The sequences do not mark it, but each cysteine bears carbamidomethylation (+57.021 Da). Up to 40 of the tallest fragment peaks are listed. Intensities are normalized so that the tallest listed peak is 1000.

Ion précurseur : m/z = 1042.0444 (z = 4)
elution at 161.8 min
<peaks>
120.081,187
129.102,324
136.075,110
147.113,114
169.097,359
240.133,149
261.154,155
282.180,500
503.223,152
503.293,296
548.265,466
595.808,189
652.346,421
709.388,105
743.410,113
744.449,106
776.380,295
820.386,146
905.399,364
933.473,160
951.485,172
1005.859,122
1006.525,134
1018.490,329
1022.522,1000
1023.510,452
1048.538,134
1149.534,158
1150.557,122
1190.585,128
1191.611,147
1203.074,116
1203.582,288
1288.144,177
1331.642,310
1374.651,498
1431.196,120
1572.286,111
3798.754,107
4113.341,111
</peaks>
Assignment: AVDHINSTIAPALISSGLSVVEQEKLDN[+0.9840]LMLELDGTENK
Chance of being right: 50%
Close rivals: AVDHINSTIAPALISSGLSVVEQ[+0.9840]EKLDNLMLELDGTENK, 30%; AVDHINSTIAPALISSGLSVVEQEKLDNLMLELDGTENK with an M+1 precursor, 10%
Source protein: Gamma-enolase (ENO2, P09104); Location: 65-103; Species: Homo sapiens; Measured neutral mass: 4164.148 Da
Labelled peaks for the leading candidate:
- 129.102: y1-H2O
- 147.113: y1
- 169.097: int(AP)
- 240.133: int(APA)
- 261.154: y2
- 282.180: int(IAP)
- 548.265: y5
- 595.808: b12++
- 652.346: b13++
- 743.410: b15-H2O++
- 776.380: y7
- 820.386: b8-H2O
- 905.399: y8
- 933.473: b9-H2O
- 951.485: b9
- 1018.490: y9
- 1022.522: b10
- 1048.538: y29+++
- 1149.534: y10
- 1150.557: y20-H2O++
- 1203.074: y21++
- 1203.582: y21++ 13C
- 1288.144: y23++
- 1331.642: y24++
- 1572.286: y29++

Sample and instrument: This sample is of Homo sapiens origin. Sample details: strain: primary erythroid progenitor (CFU-E) cells; material: whole cell lysate; clinical group: healthy donor; treatment: unstimulated, growth factor deprived; method: label-free LC-MS/MS, Q Exactive. Protease for the digest: trypsin. These are HCD spectra.